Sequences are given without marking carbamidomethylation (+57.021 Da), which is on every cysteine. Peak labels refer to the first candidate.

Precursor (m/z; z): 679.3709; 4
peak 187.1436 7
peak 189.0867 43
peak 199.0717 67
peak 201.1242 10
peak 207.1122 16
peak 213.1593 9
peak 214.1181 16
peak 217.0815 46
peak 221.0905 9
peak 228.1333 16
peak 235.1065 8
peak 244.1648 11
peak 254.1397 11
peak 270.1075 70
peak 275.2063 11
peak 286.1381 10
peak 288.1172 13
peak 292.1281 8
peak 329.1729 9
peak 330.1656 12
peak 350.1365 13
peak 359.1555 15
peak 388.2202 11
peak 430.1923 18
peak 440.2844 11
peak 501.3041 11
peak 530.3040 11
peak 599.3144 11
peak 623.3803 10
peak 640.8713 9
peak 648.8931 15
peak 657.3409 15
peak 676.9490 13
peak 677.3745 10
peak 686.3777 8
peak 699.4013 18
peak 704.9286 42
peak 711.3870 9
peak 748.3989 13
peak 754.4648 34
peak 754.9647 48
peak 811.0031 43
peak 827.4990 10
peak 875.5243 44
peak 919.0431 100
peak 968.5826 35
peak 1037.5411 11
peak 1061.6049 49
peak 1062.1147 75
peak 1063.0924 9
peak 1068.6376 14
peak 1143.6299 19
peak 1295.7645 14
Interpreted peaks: 275.2063 y2, 501.3041 y4, 699.4013 y6, 827.4990 y7, 1068.6376 y9, 1295.7645 y11, 704.9286 y12^2, 754.4648 y13^2, 811.0031 y14^2, 875.5243 y15^2, 919.0431 y16^2, 968.5826 y17^2, 1061.6049 y19^2, 217.0815 b2, 288.1172 b3, 359.1555 b4, 430.1923 b5, 199.0717 b2-H2O, 270.1075 b3-H2O, 189.0867 a2, 207.1122 internal AY-CO, 213.1593 internal LV, 214.1181 internal AAA, 221.0905 internal YG, 228.1333 internal IN, 235.1065 internal AY, 286.1381 internal GEV, 292.1281 internal AYG, 330.1656 internal SEL, 350.1365 internal YGE, 440.2844 internal LVIN, 754.9647 y13^2 isotope, 1062.1147 y19^2 isotope
Rank 1: DTAAAYGEVSELVINILQKPTPEKK, very strong
PTMs: none; Calculated monoisotopic mass: 2713.4538 Da; Matched intensity: 81%; Backbone bonds with an ion: 17 of 24; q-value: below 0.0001; Protein: Talin (NEMVEDRAFT_v1g159935, A7RL15); Protein positions: 2261-2285; Observed mass: 2713.454 Da

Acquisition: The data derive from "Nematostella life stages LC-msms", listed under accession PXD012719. Taxonomy: Nematostella vectensis. Peptides were produced with trypsin as the protease. Note that the data were acquired on Q Exactive with HCD fragmentation.